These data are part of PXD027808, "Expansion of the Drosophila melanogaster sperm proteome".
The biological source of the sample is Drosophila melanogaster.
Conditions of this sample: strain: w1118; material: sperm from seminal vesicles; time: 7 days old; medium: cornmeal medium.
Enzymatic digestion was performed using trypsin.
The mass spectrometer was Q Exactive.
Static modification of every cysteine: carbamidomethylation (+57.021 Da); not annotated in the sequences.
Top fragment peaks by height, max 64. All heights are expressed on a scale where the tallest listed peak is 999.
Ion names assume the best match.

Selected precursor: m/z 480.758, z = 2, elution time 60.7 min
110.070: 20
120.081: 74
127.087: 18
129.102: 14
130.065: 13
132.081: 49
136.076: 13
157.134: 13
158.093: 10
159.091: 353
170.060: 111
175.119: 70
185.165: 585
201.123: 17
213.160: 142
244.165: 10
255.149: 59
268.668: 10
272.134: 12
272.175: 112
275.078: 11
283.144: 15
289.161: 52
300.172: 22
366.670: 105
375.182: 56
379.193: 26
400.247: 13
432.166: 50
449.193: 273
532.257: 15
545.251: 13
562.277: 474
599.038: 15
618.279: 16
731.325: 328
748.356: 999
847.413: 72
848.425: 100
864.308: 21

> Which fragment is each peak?
175.119 y1, 289.161 y2, 449.193 y3, 562.277 y4, 748.356 y5, 213.160 b2, 158.093 y1-17, 272.134 y2-17, 432.166 y3-17, 545.251 y4-17, 731.325 y5-17, 185.165 a2, 272.175 int WL-28, 300.172 int WL, 159.091 immonium W

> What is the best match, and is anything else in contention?
* LVWLCNR	almost certain, 99%